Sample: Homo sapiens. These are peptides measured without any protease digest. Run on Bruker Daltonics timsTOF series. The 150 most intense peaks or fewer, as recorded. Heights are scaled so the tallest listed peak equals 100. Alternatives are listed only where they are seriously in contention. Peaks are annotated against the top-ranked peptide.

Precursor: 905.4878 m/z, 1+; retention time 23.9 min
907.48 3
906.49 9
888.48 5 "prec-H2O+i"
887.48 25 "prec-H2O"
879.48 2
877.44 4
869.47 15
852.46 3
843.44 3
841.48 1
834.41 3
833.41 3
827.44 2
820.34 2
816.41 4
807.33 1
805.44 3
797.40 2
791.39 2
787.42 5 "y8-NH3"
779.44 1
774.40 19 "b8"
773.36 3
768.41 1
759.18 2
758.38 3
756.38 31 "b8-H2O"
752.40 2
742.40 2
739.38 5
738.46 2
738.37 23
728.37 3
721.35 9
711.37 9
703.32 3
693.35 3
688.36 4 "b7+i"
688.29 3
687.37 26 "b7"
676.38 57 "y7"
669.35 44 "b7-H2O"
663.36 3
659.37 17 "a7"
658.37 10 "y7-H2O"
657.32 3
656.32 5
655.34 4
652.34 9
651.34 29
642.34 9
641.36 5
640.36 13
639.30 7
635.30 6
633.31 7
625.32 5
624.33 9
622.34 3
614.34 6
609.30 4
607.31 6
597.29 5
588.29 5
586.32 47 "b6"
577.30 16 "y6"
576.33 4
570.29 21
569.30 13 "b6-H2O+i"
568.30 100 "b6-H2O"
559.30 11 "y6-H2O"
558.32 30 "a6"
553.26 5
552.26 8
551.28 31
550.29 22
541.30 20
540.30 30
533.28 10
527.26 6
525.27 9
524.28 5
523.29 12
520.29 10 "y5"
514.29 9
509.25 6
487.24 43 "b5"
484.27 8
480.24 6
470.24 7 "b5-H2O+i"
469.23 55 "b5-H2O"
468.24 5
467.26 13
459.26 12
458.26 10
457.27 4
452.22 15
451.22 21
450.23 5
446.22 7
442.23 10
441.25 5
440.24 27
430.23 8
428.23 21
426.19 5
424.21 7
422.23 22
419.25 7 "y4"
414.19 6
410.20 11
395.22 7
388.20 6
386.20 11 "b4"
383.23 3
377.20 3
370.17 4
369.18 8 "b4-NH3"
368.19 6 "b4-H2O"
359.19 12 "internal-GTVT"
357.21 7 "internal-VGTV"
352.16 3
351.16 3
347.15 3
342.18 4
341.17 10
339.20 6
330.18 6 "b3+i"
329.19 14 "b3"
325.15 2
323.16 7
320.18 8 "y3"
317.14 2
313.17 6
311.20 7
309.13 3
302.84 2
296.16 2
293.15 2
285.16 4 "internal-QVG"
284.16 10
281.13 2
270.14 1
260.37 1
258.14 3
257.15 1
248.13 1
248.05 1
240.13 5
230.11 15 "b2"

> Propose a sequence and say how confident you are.
TQVGTVTSL, probability 99%

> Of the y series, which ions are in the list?
y3, y4, y5, y6 and y7.

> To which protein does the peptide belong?
Acylamino-acid-releasing enzyme (APEH, P13798), residues 393 to 401.

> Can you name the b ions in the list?
b2, b3, b4, b5, b6, b7 and b8.